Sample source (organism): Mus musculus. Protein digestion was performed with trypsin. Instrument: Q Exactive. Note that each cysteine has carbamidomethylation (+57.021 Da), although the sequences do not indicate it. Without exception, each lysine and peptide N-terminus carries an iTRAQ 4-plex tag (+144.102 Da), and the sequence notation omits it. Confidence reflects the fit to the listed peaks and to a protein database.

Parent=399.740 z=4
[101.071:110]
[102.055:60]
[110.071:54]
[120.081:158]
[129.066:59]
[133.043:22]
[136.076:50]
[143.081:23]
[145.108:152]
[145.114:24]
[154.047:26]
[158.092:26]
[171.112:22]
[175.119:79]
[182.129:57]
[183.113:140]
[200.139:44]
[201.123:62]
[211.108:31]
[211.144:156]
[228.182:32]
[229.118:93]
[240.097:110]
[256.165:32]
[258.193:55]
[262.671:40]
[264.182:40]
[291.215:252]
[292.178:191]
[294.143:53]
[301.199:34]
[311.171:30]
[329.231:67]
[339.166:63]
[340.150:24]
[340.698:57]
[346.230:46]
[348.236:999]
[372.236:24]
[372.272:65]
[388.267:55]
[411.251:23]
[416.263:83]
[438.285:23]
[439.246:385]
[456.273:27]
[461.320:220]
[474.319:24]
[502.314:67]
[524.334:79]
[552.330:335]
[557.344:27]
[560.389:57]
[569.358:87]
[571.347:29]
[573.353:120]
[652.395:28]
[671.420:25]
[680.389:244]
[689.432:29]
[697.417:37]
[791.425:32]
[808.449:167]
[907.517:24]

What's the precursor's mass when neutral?
1594.931 Da, found by subtracting 1.00728 from the m/z and multiplying the difference by 4.

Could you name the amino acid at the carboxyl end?
Lysine, symbol K.

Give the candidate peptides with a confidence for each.
FFIQQVEVLGK (confident)

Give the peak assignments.
Imm-Q 101.071, Imm-E 102.055, Imm-F 120.081, whole tag 145.108, internal LG 171.112, internal VE-CO 201.123, internal VE-H2O 211.108, internal VE 229.118, a1 264.182, y1 291.215, b1 292.178, y2 348.236, a2 411.251, b2 439.246, y3 461.320, a3 524.334, b3 552.330, y4 560.389, a4 652.395, y5-H2O 671.420, b4 680.389, y5 689.432, b5-NH3 791.425, b5 808.449, b6 907.517

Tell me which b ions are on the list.
b1, b2, b3, b4, b5 and b6.

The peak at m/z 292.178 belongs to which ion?
The ion at m/z 292.178 is b1, corresponding to the first residue (F), charge 1+.

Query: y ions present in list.
y1, y2, y3, y4 and y5.